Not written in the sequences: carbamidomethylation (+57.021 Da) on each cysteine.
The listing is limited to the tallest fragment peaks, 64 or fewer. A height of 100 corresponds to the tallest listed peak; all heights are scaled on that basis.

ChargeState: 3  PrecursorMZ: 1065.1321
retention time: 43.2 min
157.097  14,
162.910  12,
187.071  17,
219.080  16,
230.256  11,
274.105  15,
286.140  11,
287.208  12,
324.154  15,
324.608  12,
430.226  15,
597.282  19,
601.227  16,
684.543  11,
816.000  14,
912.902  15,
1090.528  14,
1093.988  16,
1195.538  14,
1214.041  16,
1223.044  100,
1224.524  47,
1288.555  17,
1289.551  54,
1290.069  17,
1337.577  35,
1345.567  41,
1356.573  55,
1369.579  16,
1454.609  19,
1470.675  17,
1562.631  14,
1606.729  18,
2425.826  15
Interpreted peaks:
597.282,y4
1356.573,y11
1606.729,y13
912.902,y15++
1223.044,y21++
1288.555,y22++
1345.567,y23++
1454.609,y25++
157.097,b2
286.140,b3
1214.041,y21-H2O++
601.227,b6-NH3
1290.069,b24-H2O++
187.071,internal GQ(deam)
219.080,internal SM
274.105,internal GQ(deam)S
Likeliest peptide: VGQ(deam)SMNMGSDFDVFAHITNNTAEEYVCR
Match confidence: fairly confident, 85%
PTMs: deamidation on Q3
Chemical formula: C134H201N37O48S3
Calculated mass: 3192.3587 Da
Precursor error: +4.9 ppm
From protein: Protein-glutamine gamma-glutamyltransferase 2 (TGM2, P21980)
Location: 479-506
Neutral mass: 3192.374 Da
Order not fixed by the main ion series: V1-G2, S4-M5, G8-V13, F14-A15, H16-I17, T18-E24, Y25-R28

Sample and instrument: The sample comes from Homo sapiens. The digesting enzyme was trypsin. Spectra were acquired by HCD fragmentation.